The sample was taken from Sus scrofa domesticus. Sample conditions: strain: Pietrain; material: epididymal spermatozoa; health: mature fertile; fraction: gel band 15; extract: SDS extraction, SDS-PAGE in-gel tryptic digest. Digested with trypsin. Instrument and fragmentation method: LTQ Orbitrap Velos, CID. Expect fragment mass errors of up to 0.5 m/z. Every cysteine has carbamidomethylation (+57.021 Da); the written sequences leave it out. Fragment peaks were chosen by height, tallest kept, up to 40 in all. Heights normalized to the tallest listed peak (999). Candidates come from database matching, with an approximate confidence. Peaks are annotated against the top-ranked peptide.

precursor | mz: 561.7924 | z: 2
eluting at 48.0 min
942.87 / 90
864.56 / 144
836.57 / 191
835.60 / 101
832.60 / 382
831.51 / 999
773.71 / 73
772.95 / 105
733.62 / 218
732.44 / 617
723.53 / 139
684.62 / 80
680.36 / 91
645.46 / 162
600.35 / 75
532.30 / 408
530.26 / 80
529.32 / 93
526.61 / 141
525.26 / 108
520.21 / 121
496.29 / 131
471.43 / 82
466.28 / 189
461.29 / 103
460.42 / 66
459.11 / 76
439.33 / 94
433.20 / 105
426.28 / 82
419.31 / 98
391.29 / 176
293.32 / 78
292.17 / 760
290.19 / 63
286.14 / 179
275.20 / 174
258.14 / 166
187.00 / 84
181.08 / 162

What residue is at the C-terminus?
R = arginine.

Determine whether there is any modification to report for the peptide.
No modification to report.

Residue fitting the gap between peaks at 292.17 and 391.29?
Spacing 99.12 -> valine (V), residue mass 99.07.

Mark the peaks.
{"y7": 831.51, "b2": 292.17, "y6": 732.44, "y4": 532.30, "y7+i": 832.60, "y6+i": 733.62, "b3": 391.29, "b2-NH3": 275.20, "y5": 645.46, "b4-NH3": 461.29, "y3": 419.31, "y8-H2O^2": 471.43, "b4-H2O": 460.42, "y2": 290.19}

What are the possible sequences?
YQVSLLEDR
P(correct): 99%